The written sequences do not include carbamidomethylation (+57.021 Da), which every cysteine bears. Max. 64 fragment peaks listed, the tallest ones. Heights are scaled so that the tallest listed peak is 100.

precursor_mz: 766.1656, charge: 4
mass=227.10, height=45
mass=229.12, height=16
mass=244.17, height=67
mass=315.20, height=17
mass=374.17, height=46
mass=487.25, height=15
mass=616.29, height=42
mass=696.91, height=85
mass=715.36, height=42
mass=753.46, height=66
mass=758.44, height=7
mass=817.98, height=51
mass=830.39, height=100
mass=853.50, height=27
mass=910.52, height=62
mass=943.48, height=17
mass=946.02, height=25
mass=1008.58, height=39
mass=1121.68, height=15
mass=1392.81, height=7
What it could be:
- DLPEFIEVDLANAEIGTIIHLSDLKAPK [secure, 99%]
Mods: none; Formula: C139H225N33O44; Matched intensity: 87%; Bonds covered: 14 of 27; Source protein: Large ribosomal subunit protein bL25 (rplY, Q88PX7); Species: Pseudomonas putida; Observed mass: 3060.633 Da; Stretches of unproven order: D1-L2, P3-I6, E7-V8, D9-L10, G16-I18, H20-L21, S22-K25, P27-K28
Fragment assignments: 227.10 = int. PE, 229.12 = b2, 244.17 = y2, 315.20 = y3, 374.17 = int. PEF, 487.25 = int. LPEF, 616.29 = int. PEFIE, 696.91 = y13++, 715.36 = b6, 753.46 = y14++, 758.44 = y7, 817.98 = y15++, 853.50 = y16++, 910.52 = y17++, 943.48 = b8, 946.02 = y18++, 1008.58 = y9, 1121.68 = y10, 1392.81 = y13

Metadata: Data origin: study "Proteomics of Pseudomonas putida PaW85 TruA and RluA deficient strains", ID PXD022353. This one is from Pseudomonas putida KT2440. Conditions of this sample: strain: PaW85 (KT2440 isogenic); material: whole cells; genotype: wild type; medium: M9 glucose + casamino acids; time: mid-log phase. The protease here was trypsin. The instrument used was LTQ Orbitrap XL.